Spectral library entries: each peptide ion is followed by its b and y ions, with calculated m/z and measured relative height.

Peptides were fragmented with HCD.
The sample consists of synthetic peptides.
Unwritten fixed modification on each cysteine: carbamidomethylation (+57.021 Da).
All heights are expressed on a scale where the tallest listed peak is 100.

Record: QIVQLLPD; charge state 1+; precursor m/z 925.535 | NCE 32
231.098:19 [y2]
242.150:64 [b2]
341.218:100 [b3]
344.182:7 [y3]
469.277:60 [b4]
582.361:81 [b5]
695.445:21 [b6]

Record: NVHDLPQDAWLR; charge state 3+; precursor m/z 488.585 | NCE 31
175.119:22 [y1]
214.119:4 [b2]
233.606:1 [b4(2+)]
237.645:2 [y3(2+)]
273.163:1 [y4(2+)]
288.203:20 [y2]
290.148:1 [b5(2+)]
338.674:11 [b6(2+)]
351.178:9 [b3]
402.704:3 [b7(2+)]
443.233:12 [y7(2+)]
460.217:4 [b8(2+)]
466.204:60 [b4]
474.282:58 [y3]
545.319:57 [y4]
579.289:100 [b5]
625.817:1 [y10(2+)]
660.346:97 [y5]
676.341:9 [b6]
788.405:21 [y6]
804.400:3 [b7]
885.458:3 [y7]
919.427:5 [b8]
990.464:2 [b9]
1113.569:1 [y9]

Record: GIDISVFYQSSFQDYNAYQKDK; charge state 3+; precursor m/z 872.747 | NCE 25
147.113:2 [y1]
171.113:13 [b2]
262.140:2 [y2]
286.140:61 [b3]
390.235:3 [y3]
399.224:12 [b4]
486.256:9 [b5]
518.293:3 [y4]
585.324:5 [b6]
636.796:1 [y10(2+)]
681.357:3 [y5]
710.331:2 [y11(2+)]
732.393:3 [b7]
752.394:3 [y6]
753.847:4 [y12(2+)]
797.363:11 [y13(2+)]
861.392:16 [y14(2+)]
866.437:3 [y7]
942.924:38 [y15(2+)]
1016.458:90 [y16(2+)]
1029.500:5 [y8]
1065.992:41 [y17(2+)]
1109.508:100 [y18(2+)]
1144.527:3 [y9]
1166.050:19 [y19(2+)]
1223.563:37 [y20(2+)]
1272.585:3 [y10]
1419.654:2 [y11]
1506.686:2 [y12]
1593.718:3 [y13]

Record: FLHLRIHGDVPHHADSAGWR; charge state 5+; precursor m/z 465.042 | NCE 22
175.119:6 [y1]
181.103:1 [y2(2+)]
209.614:15 [y3(2+)]
245.132:5 [y4(2+)]
261.160:2 [b2]
361.198:13 [y2]
363.870:2 [b9(3+)]
378.513:4 [y10(3+)]
398.219:2 [b3]
411.535:3 [y11(3+)]
418.220:83 [y3]
489.257:7 [y4]
520.616:4 [b13(3+)]
544.295:9 [b14(3+)]
545.301:14 [b9(2+)]
567.265:6 [y10(2+)]
576.289:8 [y5]
582.638:31 [b15(3+)]
594.835:6 [b10(2+)]
611.648:100 [b16(3+)]
635.327:8 [b17(3+)]
654.334:5 [b18(3+)]
711.891:4 [b12(2+)]
762.353:1 [y7]

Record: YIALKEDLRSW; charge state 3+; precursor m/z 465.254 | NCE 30
205.097:10 [y1]
277.155:12 [b2]
292.129:3 [y2]
348.192:2 [b3]
448.230:5 [y3]
467.243:67 [y7(2+)]
523.785:26 [y8(2+)]
559.304:100 [y9(2+)]
561.314:31 [y4]
615.846:33 [y10(2+)]
676.341:19 [y5]
805.384:51 [y6]
933.479:27 [y7]
1046.563:3 [y8]

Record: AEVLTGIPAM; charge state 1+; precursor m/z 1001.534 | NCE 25
201.087:4 [b2]
300.155:11 [b3]
318.148:48 [y3]
413.239:11 [b4]
431.232:6 [y4]
514.287:10 [b5]
571.309:100 [b6]
589.301:2 [y6]
684.393:93 [b7]
702.385:2 [y7]
852.483:2 [b9]

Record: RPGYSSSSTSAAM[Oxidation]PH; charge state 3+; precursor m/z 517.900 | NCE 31
156.077:25 [y1]
253.130:100 [y2]
271.623:8 [y5(2+)]
315.139:11 [y6(2+)]
324.659:10 [b6(2+)]
365.663:7 [y7(2+)]
368.175:14 [b7(2+)]
400.165:15 [y3]
411.691:12 [b8(2+)]
462.215:6 [b9(2+)]
471.202:67 [y4]
505.731:5 [b10(2+)]
541.249:5 [b11(2+)]
542.239:56 [y5]
561.278:14 [b5]
629.271:70 [y6]
648.310:29 [b6]
730.319:24 [y7]
735.342:45 [b7]
817.351:10 [y8]
822.374:26 [b8]
923.422:10 [b9]

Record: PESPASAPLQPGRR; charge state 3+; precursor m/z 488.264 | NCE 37
175.119:35 [y1]
227.103:67 [b2]
243.151:5 [y4(2+)]
307.180:2 [y5(2+)]
314.135:21 [b3]
412.248:33 [y7(2+)]
447.767:11 [y8(2+)]
485.294:24 [y4]
491.283:31 [y9(2+)]
526.802:30 [y10(2+)]
575.328:100 [y11(2+)]
613.353:5 [y5]
618.844:97 [y12(2+)]
640.294:6 [b7]
683.365:43 [y13(2+)]
726.437:2 [y6]
823.490:25 [y7]
894.527:5 [y8]
981.559:7 [y9]
1052.596:6 [y10]

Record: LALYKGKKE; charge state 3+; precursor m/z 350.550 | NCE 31
148.060:28 [y1]
185.128:62 [b2]
276.155:48 [y2]
295.187:18 [y5(2+)]
376.719:91 [y6(2+)]
404.250:24 [y3]
433.261:65 [y7(2+)]
461.272:94 [y4]
468.779:99 [y8(2+)]
589.367:100 [y5]
752.430:92 [y6]
865.514:5 [y7]